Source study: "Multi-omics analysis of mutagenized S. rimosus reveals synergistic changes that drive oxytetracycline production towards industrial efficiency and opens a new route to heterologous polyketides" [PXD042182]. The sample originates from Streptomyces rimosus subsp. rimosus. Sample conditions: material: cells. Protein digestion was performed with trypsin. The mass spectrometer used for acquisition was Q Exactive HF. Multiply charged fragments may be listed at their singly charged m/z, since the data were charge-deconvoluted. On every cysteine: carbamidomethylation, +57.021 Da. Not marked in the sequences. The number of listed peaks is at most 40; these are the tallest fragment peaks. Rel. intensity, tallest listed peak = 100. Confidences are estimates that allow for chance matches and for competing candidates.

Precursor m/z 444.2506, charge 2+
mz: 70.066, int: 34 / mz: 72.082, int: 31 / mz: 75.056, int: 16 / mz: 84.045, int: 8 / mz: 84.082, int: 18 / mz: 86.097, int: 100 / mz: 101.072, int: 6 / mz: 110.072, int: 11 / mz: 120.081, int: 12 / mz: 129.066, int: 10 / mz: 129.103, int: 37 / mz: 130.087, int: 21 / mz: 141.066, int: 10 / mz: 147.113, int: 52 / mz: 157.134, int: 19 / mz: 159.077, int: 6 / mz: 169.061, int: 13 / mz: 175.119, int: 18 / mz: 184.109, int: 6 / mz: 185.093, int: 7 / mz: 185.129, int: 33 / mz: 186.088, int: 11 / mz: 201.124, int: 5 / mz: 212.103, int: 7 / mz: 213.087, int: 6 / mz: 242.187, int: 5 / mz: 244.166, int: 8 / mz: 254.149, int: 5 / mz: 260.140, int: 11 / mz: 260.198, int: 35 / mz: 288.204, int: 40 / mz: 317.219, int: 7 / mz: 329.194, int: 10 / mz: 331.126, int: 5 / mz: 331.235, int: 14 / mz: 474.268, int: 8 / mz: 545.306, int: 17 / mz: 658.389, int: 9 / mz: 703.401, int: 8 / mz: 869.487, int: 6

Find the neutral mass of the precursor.
It is 886.487 Da, since (m/z − 1.00728) × 2 gives that value.

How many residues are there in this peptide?
Its length is 8 residues.

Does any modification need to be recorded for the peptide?
None to report.

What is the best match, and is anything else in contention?
QTLAADLR - 99%

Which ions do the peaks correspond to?
mz,ion
175.119,y1 +R
288.204,y2 +L
474.268,y4 +AD
545.306,y5 +A
658.389,y6 +L
212.103,b2-H2O
213.087,b2-NH3
101.072,a1
84.045,Imm-Q-NH3
86.097,Imm-L/I

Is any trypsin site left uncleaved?
None present.